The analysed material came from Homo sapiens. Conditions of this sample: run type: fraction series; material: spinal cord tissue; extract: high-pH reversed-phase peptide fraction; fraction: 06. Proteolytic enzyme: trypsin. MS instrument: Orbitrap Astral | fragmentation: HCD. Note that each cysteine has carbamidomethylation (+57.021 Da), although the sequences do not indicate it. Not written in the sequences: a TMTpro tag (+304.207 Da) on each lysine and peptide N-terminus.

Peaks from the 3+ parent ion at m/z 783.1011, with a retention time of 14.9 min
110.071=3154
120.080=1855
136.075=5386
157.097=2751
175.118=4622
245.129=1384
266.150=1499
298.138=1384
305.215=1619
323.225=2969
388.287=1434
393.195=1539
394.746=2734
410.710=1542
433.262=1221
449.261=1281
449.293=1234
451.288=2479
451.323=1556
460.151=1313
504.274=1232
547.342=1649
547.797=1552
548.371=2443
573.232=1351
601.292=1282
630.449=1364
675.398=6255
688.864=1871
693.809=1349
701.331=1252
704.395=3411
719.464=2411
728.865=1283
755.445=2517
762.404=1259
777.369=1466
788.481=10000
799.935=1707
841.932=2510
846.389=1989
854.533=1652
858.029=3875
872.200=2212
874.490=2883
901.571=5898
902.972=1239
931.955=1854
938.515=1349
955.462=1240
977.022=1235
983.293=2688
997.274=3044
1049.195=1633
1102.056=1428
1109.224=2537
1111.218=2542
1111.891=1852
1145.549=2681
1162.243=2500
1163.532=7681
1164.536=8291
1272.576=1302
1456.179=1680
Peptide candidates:
#1 EIAGLLLAVPSCDISLTDR, probability 0.90
Calculated monoisotopic mass: 2346.2789 Da; Protein match: KN motif and ankyrin repeat domain-containing protein 2 (KANK2, Q63ZY3); Species: Homo sapiens; Observed mass: 2346.281 Da; Stretches of unproven order: E1-I2, A3-G4, L7-V9, P10-D13, I14-S15, L16-D18
Peak annotations:
* 175.12 = y1
* 504.27 = y4
* 704.40 = y6
* 1163.53 = y10
* 547.34 = b2
* 675.40 = b4
* 788.48 = b5
* 901.57 = b6
* 460.15 = PSCD internal
* 573.23 = PSCDI internal
* 305.22 = intact tag
* 1164.54 = y10 13C